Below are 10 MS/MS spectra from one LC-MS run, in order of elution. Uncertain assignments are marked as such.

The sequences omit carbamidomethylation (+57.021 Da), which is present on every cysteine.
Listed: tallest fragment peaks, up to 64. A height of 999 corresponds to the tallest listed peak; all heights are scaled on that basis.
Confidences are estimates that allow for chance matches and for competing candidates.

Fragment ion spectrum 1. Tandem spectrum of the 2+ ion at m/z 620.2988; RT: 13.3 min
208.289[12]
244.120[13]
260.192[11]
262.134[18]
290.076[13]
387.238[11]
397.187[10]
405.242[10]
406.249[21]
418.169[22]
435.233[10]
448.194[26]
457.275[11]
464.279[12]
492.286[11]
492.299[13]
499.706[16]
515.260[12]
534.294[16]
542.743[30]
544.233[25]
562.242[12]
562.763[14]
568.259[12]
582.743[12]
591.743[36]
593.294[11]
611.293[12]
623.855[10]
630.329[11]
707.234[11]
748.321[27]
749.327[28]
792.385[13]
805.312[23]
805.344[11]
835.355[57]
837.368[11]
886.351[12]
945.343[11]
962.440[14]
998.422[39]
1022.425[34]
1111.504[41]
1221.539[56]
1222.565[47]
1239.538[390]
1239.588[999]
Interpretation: KLYSWNGEDK [0.90]
PTMs: none | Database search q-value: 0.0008
Annotated peaks:
208.289[12] ?
244.120[13] ?
260.192[11] ?
262.134[18] y_2+
290.076[13] ?
387.238[11] b_3-H2O+
397.187[10] ?
405.242[10] b_3+
406.249[21] ?
418.169[22] ?
435.233[10] ?
448.194[26] y_4+
457.275[11] ?
464.279[12] ?
492.286[11] b_4+
492.299[13] ?
499.706[16] y_8++
515.260[12] ?
534.294[16] ?
542.743[30] ?
544.233[25] y_5-H2O+
562.242[12] y_5+
562.763[14] ?
568.259[12] ?
582.743[12] ?
591.743[36] ?
593.294[11] ?
611.293[12] precursor-H2O++
623.855[10] ?
630.329[11] ?
707.234[11] ?
748.321[27] y_6+
749.327[28] ?
792.385[13] b_6+
805.312[23] ?
805.344[11] ?
835.355[57] y_7+
837.368[11] ?
886.351[12] ?
945.343[11] ?
962.440[14] ?
998.422[39] y_8+
1022.425[34] ?
1111.504[41] y_9+
1221.539[56] ?
1222.565[47] ?
1239.538[390] ?
1239.588[999] precursor+

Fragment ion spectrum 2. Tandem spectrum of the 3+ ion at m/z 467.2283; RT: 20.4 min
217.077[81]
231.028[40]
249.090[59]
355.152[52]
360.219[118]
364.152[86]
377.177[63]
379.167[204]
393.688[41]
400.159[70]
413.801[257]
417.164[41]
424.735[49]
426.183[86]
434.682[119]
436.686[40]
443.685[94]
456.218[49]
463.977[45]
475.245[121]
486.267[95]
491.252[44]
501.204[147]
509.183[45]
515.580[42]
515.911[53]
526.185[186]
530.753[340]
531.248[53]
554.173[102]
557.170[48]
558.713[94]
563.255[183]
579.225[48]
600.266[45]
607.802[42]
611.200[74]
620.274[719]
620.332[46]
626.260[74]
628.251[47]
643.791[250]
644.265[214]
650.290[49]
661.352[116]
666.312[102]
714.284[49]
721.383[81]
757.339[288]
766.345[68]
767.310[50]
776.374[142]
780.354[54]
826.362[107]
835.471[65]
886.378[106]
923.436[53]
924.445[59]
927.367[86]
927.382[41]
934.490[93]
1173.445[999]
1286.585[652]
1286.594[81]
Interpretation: IPEHFDSVDAAAK [0.90]
PTMs: none | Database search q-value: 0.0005
Annotated peaks:
217.077[81] ?
231.028[40] ?
249.090[59] ?
355.152[52] ?
360.219[118] y_4+
364.152[86] ?
377.177[63] ?
379.167[204] ?
393.688[41] ?
400.159[70] ?
413.801[257] ?
417.164[41] ?
424.735[49] ?
426.183[86] ?
434.682[119] ?
436.686[40] ?
443.685[94] ?
456.218[49] ?
463.977[45] ?
475.245[121] y_5+
486.267[95] ?
491.252[44] ?
501.204[147] ?
509.183[45] ?
515.580[42] ?
515.911[53] ?
526.185[186] ?
530.753[340] y_10++
531.248[53] ?
554.173[102] ?
557.170[48] ?
558.713[94] ?
563.255[183] ?
579.225[48] ?
600.266[45] ?
607.802[42] ?
611.200[74] ?
620.274[719] ?
620.332[46] ?
626.260[74] ?
628.251[47] ?
643.791[250] y_12++
644.265[214] ?
650.290[49] ?
661.352[116] y_7+
666.312[102] ?
714.284[49] ?
721.383[81] ?
757.339[288] ?
766.345[68] ?
767.310[50] ?
776.374[142] y_8+
780.354[54] ?
826.362[107] b_7+
835.471[65] ?
886.378[106] ?
923.436[53] y_9+
924.445[59] y_9+ isotope
927.367[86] ?
927.382[41] ?
934.490[93] ?
1173.445[999] ?
1286.585[652] ?
1286.594[81] y_12+

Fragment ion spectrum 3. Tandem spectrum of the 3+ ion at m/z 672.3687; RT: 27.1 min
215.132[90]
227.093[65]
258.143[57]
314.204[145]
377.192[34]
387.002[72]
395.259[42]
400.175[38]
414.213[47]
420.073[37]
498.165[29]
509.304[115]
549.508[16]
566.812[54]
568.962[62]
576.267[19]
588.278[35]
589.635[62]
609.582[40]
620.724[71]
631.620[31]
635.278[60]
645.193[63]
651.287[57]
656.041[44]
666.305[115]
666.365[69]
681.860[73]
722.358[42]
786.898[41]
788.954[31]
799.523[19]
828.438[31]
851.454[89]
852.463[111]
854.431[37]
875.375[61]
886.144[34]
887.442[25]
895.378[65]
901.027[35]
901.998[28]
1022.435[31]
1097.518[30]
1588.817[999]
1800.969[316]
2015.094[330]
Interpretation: TIVLPETEDKRTLAATEK [0.90]
PTMs: none | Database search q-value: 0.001
Annotated peaks:
215.132[90] ?
227.093[65] ?
258.143[57] y_2-H2O+
314.204[145] b_3+
377.192[34] ?
387.002[72] ?
395.259[42] ?
400.175[38] ?
414.213[47] ?
420.073[37] ?
498.165[29] ?
509.304[115] y_9++
549.508[16] ?
566.812[54] y_10++
568.962[62] ?
576.267[19] ?
588.278[35] ?
589.635[62] ?
609.582[40] ?
620.724[71] ?
631.620[31] ?
635.278[60] ?
645.193[63] ?
651.287[57] ?
656.041[44] ?
666.305[115] ?
666.365[69] precursor-H2O+++
681.860[73] y_12++
722.358[42] ?
786.898[41] ?
788.954[31] ?
799.523[19] ?
828.438[31] ?
851.454[89] y_15++
852.463[111] ?
854.431[37] ?
875.375[61] ?
886.144[34] ?
887.442[25] ?
895.378[65] ?
901.027[35] ?
901.998[28] ?
1022.435[31] ?
1097.518[30] ?
1588.817[999] y_14+
1800.969[316] y_16+
2015.094[330] precursor+

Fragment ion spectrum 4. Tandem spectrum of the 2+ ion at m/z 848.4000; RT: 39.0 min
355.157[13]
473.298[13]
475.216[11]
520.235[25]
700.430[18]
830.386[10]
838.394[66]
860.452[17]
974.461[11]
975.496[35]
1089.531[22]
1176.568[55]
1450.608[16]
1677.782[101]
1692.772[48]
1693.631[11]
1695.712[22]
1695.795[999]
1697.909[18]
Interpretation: IGDSFSNDCNIQVVK [0.90]
PTMs: only the fixed ones | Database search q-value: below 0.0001
Annotated peaks:
355.157[13] b_4-H2O+
473.298[13] y_4+
475.216[11] ?
520.235[25] b_5+
700.430[18] y_6+
830.386[10] ?
838.394[66] ?
860.452[17] y_7+
974.461[11] ?
975.496[35] y_8+
1089.531[22] y_9+
1176.568[55] y_10+
1450.608[16] b_13+
1677.782[101] ?
1692.772[48] ?
1693.631[11] ?
1695.712[22] ?
1695.795[999] precursor+
1697.909[18] ?

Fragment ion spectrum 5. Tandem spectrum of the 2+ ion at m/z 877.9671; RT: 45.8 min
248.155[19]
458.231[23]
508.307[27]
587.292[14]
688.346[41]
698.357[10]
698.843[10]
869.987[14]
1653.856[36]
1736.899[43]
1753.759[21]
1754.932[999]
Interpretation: TKVEETGGANFIFITK [0.60]; else something unlisted [0.40]
Annotated peaks:
248.155[19] ?
458.231[23] ?
508.307[27] y_4+
587.292[14] ?
688.346[41] b_6+
698.357[10] ?
698.843[10] ?
869.987[14] ?
1653.856[36] y_15+
1736.899[43] ?
1753.759[21] ?
1754.932[999] precursor+

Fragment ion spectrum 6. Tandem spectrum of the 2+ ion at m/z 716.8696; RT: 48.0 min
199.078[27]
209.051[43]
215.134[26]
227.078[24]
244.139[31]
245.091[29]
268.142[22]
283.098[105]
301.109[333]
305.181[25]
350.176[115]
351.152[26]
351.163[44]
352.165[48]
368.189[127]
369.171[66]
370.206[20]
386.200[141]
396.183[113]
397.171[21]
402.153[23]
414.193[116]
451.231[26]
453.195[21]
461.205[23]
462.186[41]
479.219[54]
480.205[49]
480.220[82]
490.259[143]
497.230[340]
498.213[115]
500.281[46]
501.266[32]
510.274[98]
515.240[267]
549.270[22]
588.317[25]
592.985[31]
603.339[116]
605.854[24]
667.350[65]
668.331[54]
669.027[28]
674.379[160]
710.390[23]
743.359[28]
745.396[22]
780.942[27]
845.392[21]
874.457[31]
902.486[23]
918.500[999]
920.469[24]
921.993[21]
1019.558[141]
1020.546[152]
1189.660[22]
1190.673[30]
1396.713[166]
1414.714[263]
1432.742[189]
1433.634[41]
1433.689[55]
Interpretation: ENGITPFALANASK [0.99]
PTMs: none | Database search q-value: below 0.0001
Annotated peaks:
199.078[27] ?
209.051[43] ?
215.134[26] ?
227.078[24] ?
244.139[31] ?
245.091[29] ?
268.142[22] ?
283.098[105] b_3-H2O+
301.109[333] b_3+
305.181[25] y_3+
350.176[115] ?
351.152[26] ?
351.163[44] ?
352.165[48] ?
368.189[127] ?
369.171[66] ?
370.206[20] internal ALAN
386.200[141] a_4+
396.183[113] b_4-H2O+
397.171[21] b_4-NH3+
402.153[23] ?
414.193[116] b_4+
451.231[26] y_9-NH3++
453.195[21] ?
461.205[23] ?
462.186[41] ?
479.219[54] ?
480.205[49] ?
480.220[82] ?
490.259[143] y_5+
497.230[340] b_5-H2O+
498.213[115] b_5-NH3+
500.281[46] internal PFALA
501.266[32] y_10-H2O++
510.274[98] y_10++
515.240[267] b_5+
549.270[22] ?
588.317[25] ?
592.985[31] ?
603.339[116] y_6+
605.854[24] ?
667.350[65] ?
668.331[54] ?
669.027[28] ?
674.379[160] y_7+
710.390[23] ?
743.359[28] ?
745.396[22] ?
780.942[27] ?
845.392[21] ?
874.457[31] ?
902.486[23] ?
918.500[999] y_9+
920.469[24] ?
921.993[21] ?
1019.558[141] y_10+
1020.546[152] ?
1189.660[22] y_12+
1190.673[30] y_12+ isotope
1396.713[166] ?
1414.714[263] ?
1432.742[189] precursor+
1433.634[41] ?
1433.689[55] ?

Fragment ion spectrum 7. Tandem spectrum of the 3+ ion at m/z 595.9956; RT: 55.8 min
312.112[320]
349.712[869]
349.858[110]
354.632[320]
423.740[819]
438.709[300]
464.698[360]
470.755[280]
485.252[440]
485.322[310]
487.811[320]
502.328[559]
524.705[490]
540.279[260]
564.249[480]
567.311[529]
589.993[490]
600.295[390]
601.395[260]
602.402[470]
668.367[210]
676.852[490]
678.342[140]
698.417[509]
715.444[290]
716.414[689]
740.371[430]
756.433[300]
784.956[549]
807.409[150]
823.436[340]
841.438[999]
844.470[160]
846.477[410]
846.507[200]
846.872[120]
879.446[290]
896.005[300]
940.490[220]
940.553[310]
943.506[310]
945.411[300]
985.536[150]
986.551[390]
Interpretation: KENLDIAGVMNVLNKK [0.90]
PTMs: none | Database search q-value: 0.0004
Annotated peaks:
312.112[320] ?
349.712[869] y_6-NH3++
349.858[110] ?
354.632[320] ?
423.740[819] y_7++
438.709[300] ?
464.698[360] ?
470.755[280] b_9++
485.252[440] ?
485.322[310] ?
487.811[320] ?
502.328[559] y_4+
524.705[490] ?
540.279[260] ?
564.249[480] ?
567.311[529] ?
589.993[490] precursor-H2O+++
600.295[390] b_5+
601.395[260] y_5+
602.402[470] ?
668.367[210] ?
676.852[490] ?
678.342[140] ?
698.417[509] y_6-NH3+
715.444[290] y_6+
716.414[689] ?
740.371[430] ?
756.433[300] ?
784.956[549] ?
807.409[150] ?
823.436[340] b_8-H2O+
841.438[999] b_8+
844.470[160] ?
846.477[410] y_7+
846.507[200] ?
846.872[120] ?
879.446[290] ?
896.005[300] ?
940.490[220] b_9+
940.553[310] ?
943.506[310] ?
945.411[300] ?
985.536[150] y_9-NH3+
986.551[390] ?

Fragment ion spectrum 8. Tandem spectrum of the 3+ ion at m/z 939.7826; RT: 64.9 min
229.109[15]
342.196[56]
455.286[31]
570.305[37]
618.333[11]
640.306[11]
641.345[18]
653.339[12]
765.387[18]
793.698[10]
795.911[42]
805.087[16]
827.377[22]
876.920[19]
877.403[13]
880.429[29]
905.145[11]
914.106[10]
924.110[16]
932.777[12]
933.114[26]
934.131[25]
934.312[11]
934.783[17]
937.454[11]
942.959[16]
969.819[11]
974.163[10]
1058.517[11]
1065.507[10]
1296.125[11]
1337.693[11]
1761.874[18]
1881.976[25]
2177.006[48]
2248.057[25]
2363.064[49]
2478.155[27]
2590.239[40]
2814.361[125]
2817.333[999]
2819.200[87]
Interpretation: VEILDAGDDQGDPEKAVNAYNDLIDK [0.90]
PTMs: none | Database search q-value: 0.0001
Annotated peaks:
229.109[15] ?
342.196[56] b_3+
455.286[31] b_4+
570.305[37] b_5+
618.333[11] ?
640.306[11] ?
641.345[18] b_6+
653.339[12] ?
765.387[18] ?
793.698[10] ?
795.911[42] ?
805.087[16] ?
827.377[22] b_16++
876.920[19] b_17++
877.403[13] ?
880.429[29] y_7+
905.145[11] ?
914.106[10] ?
924.110[16] ?
932.777[12] ?
933.114[26] ?
934.131[25] ?
934.312[11] ?
934.783[17] ?
937.454[11] ?
942.959[16] ?
969.819[11] ?
974.163[10] ?
1058.517[11] ?
1065.507[10] y_9+
1296.125[11] ?
1337.693[11] ?
1761.874[18] y_16+
1881.976[25] ?
2177.006[48] y_20+
2248.057[25] y_21+
2363.064[49] y_22+
2478.155[27] ?
2590.239[40] ?
2814.361[125] ?
2817.333[999] precursor+
2819.200[87] ?

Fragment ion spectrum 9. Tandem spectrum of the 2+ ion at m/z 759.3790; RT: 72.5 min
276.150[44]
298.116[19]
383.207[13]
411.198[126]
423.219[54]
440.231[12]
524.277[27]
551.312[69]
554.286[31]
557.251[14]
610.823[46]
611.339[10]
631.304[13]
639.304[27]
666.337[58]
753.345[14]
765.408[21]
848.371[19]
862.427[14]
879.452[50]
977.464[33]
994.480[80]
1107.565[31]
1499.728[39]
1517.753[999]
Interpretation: (pyro)-QWLLDNVDKFEK [0.99]
PTMs: cyclisation to pyroglutamate on the N-terminus | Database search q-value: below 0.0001
Annotated peaks:
276.150[44] y_2+
298.116[19] b_2+
383.207[13] y_6++
411.198[126] b_3+
423.219[54] y_3+
440.231[12] y_7++
524.277[27] b_4+
551.312[69] y_4+
554.286[31] y_9++
557.251[14] ?
610.823[46] y_10++
611.339[10] ?
631.304[13] ?
639.304[27] b_5+
666.337[58] y_5+
753.345[14] b_6+
765.408[21] y_6+
848.371[19] ?
862.427[14] y_7-NH3+
879.452[50] y_7+
977.464[33] y_8-NH3+
994.480[80] y_8+
1107.565[31] y_9+
1499.728[39] ?
1517.753[999] precursor+

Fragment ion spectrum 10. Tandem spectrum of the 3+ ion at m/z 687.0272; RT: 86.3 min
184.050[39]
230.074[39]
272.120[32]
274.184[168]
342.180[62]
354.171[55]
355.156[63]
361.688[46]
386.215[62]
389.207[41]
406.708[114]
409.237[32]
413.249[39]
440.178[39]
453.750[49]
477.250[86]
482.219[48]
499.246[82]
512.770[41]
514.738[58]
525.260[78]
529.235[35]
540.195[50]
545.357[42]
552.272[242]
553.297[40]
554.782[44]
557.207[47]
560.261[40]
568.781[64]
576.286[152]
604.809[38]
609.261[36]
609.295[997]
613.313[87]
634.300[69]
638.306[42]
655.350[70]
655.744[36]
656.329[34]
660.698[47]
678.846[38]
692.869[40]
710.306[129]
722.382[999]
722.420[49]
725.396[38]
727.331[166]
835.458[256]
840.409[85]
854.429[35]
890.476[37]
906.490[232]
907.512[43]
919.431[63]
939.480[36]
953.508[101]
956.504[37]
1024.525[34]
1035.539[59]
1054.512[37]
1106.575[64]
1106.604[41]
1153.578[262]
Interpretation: AVDNVNNIIAEAIIGYDVR [0.99]
PTMs: none | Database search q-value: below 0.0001
Annotated peaks:
184.050[39] ?
230.074[39] internal DN
272.120[32] internal AEA
274.184[168] y_2+
342.180[62] ?
354.171[55] ?
355.156[63] ?
361.688[46] y_6++
386.215[62] ?
389.207[41] y_3+
406.708[114] ?
409.237[32] y_7-H2O++
413.249[39] ?
440.178[39] ?
453.750[49] y_8++
477.250[86] ?
482.219[48] b_5-NH3+
499.246[82] b_5+
512.770[41] ?
514.738[58] ?
525.260[78] ?
529.235[35] ?
540.195[50] ?
545.357[42] ?
552.272[242] y_4+
553.297[40] ?
554.782[44] ?
557.207[47] ?
560.261[40] ?
568.781[64] ?
576.286[152] ?
604.809[38] ?
609.261[36] ?
609.295[997] y_5+
613.313[87] ?
634.300[69] ?
638.306[42] ?
655.350[70] ?
655.744[36] ?
656.329[34] ?
660.698[47] ?
678.846[38] ?
692.869[40] ?
710.306[129] b_7-NH3+
722.382[999] y_6+
722.420[49] ?
725.396[38] ?
727.331[166] b_7+
835.458[256] y_7+
840.409[85] b_8+
854.429[35] ?
890.476[37] ?
906.490[232] y_8+
907.512[43] ?
919.431[63] ?
939.480[36] ?
953.508[101] b_9+
956.504[37] ?
1024.525[34] b_10+
1035.539[59] y_9+
1054.512[37] ?
1106.575[64] y_10+
1106.604[41] ?
1153.578[262] b_11+

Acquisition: enzyme=trypsin.